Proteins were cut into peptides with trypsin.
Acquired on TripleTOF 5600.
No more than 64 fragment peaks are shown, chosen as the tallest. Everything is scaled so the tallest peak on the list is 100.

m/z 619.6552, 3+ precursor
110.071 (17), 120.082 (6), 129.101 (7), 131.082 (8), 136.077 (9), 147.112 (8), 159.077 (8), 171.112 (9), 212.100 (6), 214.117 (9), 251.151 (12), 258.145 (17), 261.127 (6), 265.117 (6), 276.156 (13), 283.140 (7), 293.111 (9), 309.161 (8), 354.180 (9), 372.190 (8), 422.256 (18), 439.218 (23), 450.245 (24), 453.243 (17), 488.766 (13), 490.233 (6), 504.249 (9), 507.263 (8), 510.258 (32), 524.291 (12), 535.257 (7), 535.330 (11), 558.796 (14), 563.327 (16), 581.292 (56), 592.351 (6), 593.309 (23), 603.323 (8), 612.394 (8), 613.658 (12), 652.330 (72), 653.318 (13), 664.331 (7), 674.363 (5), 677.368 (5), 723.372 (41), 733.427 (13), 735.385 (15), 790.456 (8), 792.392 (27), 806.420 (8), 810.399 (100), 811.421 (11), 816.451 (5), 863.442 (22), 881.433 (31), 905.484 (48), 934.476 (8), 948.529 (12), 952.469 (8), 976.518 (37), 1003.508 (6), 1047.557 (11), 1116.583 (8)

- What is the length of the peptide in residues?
  A total of 20 residues.

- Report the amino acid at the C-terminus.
  That is lysine (K).

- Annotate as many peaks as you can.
  Imm-H at 110.071, y1-H2O at 129.101, AS-CO internal at 131.082, Imm-Y at 136.077, y1 at 147.112, AS internal at 159.077, b2 at 171.112, AAA internal at 214.117, HL internal at 251.151, y2-H2O at 258.145, YE-CO internal at 265.117, y2 at 276.156, YE internal at 293.111, y3 at 439.218, b5 at 450.245, b10++ at 453.243, b11++ at 488.766, y4 at 510.258, b12++ at 524.291, b13-H2O++ at 558.796, b6 at 563.327, y5 at 581.292, b14++ at 603.323, precursor-H2O+++ at 613.658, y6 at 652.330, b16++ at 674.363, y7 at 723.372, b8 at 733.427, b9 at 790.456, y8-H2O at 792.392, y8 at 810.399, y9-H2O at 863.442, y9 at 881.433, b10 at 905.484, y10-H2O at 934.476, a11 at 948.529, y10 at 952.469, b11 at 976.518, b12 at 1047.557, b13-H2O at 1116.583

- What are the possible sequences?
  LGAAHLGLGDAASAAAAYEK
Match probability: 0.99

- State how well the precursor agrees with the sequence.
  +0.5 ppm, based on a calculated m/z of 619.6549.